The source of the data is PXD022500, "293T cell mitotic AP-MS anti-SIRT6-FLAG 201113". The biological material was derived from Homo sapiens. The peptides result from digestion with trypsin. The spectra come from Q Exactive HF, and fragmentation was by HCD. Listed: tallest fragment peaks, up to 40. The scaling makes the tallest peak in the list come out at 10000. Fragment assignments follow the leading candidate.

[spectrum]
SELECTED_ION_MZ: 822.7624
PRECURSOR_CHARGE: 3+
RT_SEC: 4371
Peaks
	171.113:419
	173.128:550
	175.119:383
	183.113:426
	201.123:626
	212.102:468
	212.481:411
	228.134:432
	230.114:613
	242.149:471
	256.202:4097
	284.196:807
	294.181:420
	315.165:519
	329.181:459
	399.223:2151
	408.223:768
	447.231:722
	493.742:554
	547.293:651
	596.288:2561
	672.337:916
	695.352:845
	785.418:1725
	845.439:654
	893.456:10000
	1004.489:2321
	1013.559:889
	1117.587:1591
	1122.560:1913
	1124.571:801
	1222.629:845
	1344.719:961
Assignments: 294.181 y(2), 408.223 y(3), 596.288 y(5), 695.352 y(6), 893.456 y(8), 447.231 y(8)^2, 1122.560 y(10), 171.113 b(1), 284.196 b(2), 399.223 b(3), 1117.587 b(10), 1344.719 b(12), 672.337 b(6)-18, 785.418 b(7)-18, 256.202 a(2), 173.128 internal SL-28, 183.113 internal SL-18, 201.123 internal SL, 212.102 internal TQ-18, 228.134 internal NL, 230.114 internal TQ, 242.149 internal LQ, 315.165 internal LSN, 329.181 internal QVT
Best candidate: (+57.02)-LLDFGSLSNLQVTQPTVGMNFK
P(correct): 0.90
PTMs: carbamidomethylation on the N-terminus
Formula: C110H176N28O34S
Monoisotopic mass: 2465.2624 Da
Precursor mass error: +1.2 ppm
Matched intensity: 82%
Cleavages seen: 10 of 21
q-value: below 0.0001
Source protein: Small ribosomal subunit protein eS17 (RPS17, P08708)
Location: 108-129